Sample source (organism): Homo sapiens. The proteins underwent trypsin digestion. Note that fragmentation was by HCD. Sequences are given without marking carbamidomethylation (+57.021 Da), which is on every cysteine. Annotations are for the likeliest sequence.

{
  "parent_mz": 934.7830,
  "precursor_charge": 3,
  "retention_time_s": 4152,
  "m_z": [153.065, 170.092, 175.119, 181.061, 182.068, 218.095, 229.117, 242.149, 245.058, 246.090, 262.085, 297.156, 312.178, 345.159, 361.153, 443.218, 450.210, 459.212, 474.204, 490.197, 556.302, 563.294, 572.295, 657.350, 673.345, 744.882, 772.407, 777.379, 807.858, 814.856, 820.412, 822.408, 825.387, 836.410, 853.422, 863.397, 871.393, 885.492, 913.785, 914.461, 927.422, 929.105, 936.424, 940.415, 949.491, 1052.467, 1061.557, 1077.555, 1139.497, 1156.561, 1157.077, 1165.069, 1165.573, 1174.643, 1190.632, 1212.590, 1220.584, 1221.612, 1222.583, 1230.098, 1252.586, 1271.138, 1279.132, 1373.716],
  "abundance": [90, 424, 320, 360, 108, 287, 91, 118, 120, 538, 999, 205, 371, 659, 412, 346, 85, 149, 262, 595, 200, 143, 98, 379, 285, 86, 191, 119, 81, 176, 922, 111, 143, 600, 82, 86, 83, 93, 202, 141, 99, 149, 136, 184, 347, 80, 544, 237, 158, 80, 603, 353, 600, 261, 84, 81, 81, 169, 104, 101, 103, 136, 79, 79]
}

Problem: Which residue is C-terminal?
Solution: R, that is, arginine.

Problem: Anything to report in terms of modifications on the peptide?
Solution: Yes, list oxidation on M2.

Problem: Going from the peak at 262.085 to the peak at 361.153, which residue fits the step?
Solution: They sit 99.068 apart, and that matches valine (V) (residue mass 99.068).

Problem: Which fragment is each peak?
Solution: {"y1": 175.119, "int VE": 229.117, "int QL": 242.149, "b2-NH3": 245.058, "b2": 262.085, "b3-CH4SO": 297.156, "y2": 312.178, "b3": 361.153, "y3": 443.218, "int PSQH": 450.210, "b4": 490.197, "y4": 556.302, "int PSQHI": 563.294, "y5": 657.350, "y12++": 744.882, "b14++": 814.856, "y6": 820.412, "b15++": 871.393, "precursor-NH3+++": 929.105, "y8": 1061.557, "y19++": 1157.077, "y9": 1174.643, "y20-H2O++": 1212.590, "y21++": 1271.138}

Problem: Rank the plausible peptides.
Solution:
- NM(ox)VEPSQHIFDDAQLQIYTLMHR, probability 0.99

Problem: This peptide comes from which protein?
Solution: Regulator of G-protein signaling 20 (RGS20, O76081), residues 340 to 362.

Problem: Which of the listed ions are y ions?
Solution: y1, y2, y3, y4, y5, y6, y8, y9, y12, y19 and y21.